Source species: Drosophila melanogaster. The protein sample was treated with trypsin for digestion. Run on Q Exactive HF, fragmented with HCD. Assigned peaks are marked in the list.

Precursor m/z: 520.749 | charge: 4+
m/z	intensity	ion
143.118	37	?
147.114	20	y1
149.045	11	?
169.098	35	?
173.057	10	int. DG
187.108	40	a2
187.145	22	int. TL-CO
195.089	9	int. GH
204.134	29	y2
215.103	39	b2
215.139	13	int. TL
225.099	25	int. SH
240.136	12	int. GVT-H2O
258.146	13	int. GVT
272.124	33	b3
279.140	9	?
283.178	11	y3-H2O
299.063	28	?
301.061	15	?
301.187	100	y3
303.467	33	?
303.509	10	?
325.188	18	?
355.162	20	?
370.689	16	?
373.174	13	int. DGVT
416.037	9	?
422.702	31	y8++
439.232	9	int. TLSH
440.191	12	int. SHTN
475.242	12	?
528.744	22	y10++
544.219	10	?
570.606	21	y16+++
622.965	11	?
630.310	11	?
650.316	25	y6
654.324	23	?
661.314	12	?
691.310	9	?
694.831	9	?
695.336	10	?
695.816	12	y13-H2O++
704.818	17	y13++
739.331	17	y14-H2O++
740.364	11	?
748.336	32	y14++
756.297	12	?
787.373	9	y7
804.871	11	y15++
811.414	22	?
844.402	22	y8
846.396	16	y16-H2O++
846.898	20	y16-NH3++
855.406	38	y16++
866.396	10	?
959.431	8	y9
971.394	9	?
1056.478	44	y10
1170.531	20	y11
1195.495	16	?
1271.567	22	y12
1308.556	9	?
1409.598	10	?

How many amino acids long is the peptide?
20 residues in total.

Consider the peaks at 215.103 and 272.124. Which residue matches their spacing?
Subtraction gives 57.021, which matches the residue mass of glycine (G) (57.021).

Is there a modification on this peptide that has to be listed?
None to report.

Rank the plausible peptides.
VDGVTLSHTNPDGHEGYPGK, 99%